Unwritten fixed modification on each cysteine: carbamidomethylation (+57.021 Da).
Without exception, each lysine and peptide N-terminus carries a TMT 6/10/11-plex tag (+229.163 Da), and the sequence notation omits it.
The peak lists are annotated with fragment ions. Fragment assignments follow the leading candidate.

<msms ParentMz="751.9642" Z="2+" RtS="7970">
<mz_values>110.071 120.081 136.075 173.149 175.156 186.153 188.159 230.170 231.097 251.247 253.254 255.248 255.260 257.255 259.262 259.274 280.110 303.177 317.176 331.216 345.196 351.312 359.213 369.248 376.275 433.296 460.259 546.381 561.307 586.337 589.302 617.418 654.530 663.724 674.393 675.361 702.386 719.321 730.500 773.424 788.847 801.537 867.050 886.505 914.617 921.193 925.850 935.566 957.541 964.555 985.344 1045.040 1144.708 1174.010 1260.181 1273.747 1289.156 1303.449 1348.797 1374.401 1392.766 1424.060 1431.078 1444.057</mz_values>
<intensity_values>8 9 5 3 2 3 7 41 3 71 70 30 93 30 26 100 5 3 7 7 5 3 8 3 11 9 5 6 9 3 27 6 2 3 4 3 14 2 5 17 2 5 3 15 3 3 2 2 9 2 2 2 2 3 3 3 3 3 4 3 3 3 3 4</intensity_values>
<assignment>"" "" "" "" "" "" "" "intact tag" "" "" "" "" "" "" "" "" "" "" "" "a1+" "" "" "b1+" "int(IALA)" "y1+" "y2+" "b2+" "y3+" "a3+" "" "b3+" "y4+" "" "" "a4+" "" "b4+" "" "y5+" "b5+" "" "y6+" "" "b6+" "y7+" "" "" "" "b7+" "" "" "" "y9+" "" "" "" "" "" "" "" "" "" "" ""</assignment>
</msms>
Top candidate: ETEIALALGK, probability 99%
Mods: only the fixed ones
Elemental formula: C62[13C]8H121N13[15N]2O20
Precursor mass error: +1.1 ppm
Matched intensity: 27%
From protein: Enoyl-CoA delta isomerase 1, mitochondrial (MGAL_10B027626, A0A8B6DKX6)
Residues: 179-188
Species: Mytilus galloprovincialis
Neutral mass: 1501.914 Da
Order not fixed by the main ion series: none

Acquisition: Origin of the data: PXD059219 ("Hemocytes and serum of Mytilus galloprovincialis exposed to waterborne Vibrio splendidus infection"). In terms of species, the sample is from Mytilus galloprovincialis. Mediterranean mussels were challenged with waterborne Vibrio splendidus for 24 hours and hemolymph proteomes were compared with unchallenged controls. Hemocytes and serum were analysed separately, each as a TMT 10-plex of 5 control and 5 infected pools, fractionated into 8 high-pH fractions. Experimental condition: run type: fraction series; material: hemocytes; tmt mix: 5 control and 5 Vibrio splendidus infected pools; fraction: high pH fraction 5. The peptides come from proteins digested with trypsin. The data come from LTQ Orbitrap Elite.